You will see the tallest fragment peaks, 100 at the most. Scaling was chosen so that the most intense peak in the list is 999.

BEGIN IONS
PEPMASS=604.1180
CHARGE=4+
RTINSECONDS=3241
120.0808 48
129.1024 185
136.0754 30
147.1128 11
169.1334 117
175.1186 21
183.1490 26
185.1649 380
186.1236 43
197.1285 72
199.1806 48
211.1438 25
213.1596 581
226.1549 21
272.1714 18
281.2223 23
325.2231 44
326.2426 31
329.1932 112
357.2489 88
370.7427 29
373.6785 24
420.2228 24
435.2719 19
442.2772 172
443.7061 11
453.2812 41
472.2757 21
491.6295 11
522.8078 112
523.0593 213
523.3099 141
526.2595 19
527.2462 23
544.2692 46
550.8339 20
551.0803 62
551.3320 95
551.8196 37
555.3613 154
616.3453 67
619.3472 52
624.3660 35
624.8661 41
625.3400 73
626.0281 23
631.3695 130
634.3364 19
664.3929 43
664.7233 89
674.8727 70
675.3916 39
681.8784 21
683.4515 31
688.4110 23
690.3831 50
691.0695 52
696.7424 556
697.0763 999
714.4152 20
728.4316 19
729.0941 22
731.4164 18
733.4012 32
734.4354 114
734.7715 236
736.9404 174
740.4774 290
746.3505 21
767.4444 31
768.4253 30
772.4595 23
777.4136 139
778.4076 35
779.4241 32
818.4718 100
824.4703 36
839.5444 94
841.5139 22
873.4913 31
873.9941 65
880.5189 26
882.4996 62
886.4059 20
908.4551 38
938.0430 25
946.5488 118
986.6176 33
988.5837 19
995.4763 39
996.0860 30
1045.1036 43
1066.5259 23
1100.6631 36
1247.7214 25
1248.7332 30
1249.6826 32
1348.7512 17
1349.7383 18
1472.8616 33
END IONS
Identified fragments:
697.0763 y18^3 isotope
213.1596 b2
696.7424 y18^3
185.1649 a2
740.4774 y7
734.7715 y19^3 isotope
523.0593 y18^4 isotope
736.9404 y13^2
442.2772 y4
555.3613 y5
523.3099 y18^4 2nd isotope
631.3695 y16^3
946.5488 y16^2
169.1334 internal-PV-28
734.4354 y19^3
329.1932 y3
522.8078 y18^4
818.4718 y14^2
551.3320 y19^4 isotope
839.5444 y8
664.7233 y17^3 isotope
197.1285 internal-PV
616.3453 internal-PVKQY
873.9941 y15-17^2
882.4996 y15^2
551.0803 y19^4
120.0808 Imm-F
325.2231 internal-PVK
664.3929 y17^3
186.1236 internal-GK
453.2812 internal-PVKQ
624.8661 y11^2 isotope
1100.6631 y10
624.3660 y11^2
1472.8616 y13
986.6176 y9
733.4012 internal-PKFNFV
683.4515 y6
326.2426 b3
996.0860 y17^2
136.0754 Imm-Y
1248.7332 y11 isotope
370.7427 y7^2
183.1490 internal-IP-28
938.0430 y16-17^2
211.1438 internal-IP
1247.7214 y11
420.2228 internal-KQY
688.4110 y12^2
175.1186 y1
226.1549 internal-PK
550.8339 y10^2
728.4316 y13-17^2
634.3364 internal-PKFNF
272.1714 y2
491.6295 y13^3
Candidates, best first:
- VLIPVKQYPKFNFVGKLLGPR (prob. 0.99)
Mods: none
Molecular formula: C118H189N29O25
Calculated mass: 2412.4409 Da
Explained intensity: 79%
Bonds covered: 19 of 20
From protein: KH domain-containing, RNA-binding, signal transduction-associated protein 2 (KHDRBS2, Q5VWX1)
Location: 64-84
Protein's organism: Homo sapiens
Observed mass: 2412.443 Da

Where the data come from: The sample under study is from Homo sapiens. The proteins underwent trypsin digestion. Note that fragmentation was by HCD.